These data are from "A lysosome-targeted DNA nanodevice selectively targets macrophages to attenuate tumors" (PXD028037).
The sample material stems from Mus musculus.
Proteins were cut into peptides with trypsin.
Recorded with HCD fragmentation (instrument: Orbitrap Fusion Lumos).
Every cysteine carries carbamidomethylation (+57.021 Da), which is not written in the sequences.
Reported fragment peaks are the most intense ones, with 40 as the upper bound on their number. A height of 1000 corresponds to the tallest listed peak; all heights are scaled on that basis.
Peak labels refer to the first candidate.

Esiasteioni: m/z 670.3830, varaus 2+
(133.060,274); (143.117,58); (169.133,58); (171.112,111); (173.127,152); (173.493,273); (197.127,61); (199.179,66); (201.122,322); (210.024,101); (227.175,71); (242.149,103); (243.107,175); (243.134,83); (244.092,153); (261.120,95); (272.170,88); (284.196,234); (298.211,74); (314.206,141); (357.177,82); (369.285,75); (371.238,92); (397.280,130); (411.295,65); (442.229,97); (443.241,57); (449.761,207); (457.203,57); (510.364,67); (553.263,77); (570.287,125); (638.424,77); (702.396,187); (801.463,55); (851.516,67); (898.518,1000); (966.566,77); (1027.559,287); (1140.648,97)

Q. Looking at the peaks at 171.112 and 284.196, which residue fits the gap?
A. That is a gap of 113.084, so it matches leucine or isoleucine (L/I) (residue mass 113.084).

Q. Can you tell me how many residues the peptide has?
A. Length: 12 residues.

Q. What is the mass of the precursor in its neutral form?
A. Neutral mass: 1338.751 Da; formula: (m/z − 1.00728) × 2.

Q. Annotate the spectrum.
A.
y1 +N 133.060
y2 +Q 261.120
b2 +VA 171.112
b3 +L 284.196
b4 +I 397.280
b5 +L 510.364
b6 +Q 638.424
b9 +NVD 966.566
y2-18 243.107
y2-17 244.092
y3-17 357.177
y5-18 570.287
a2 143.117
a4 369.285
ALI internal 298.211
ALIL internal 411.295
NVDL internal 442.229
QNVD internal 457.203

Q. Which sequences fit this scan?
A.
1. VALILQNVDLQN	high, 99%
Looks chimeric with: SLIEPVSMIVPR, charge 2, m/z 670.88; its peaks: b2 201.122, y2 272.170, b3 314.206, y3 371.238, y6 702.396, y7 801.463, y8 898.518, y9 1027.559, y10 1140.648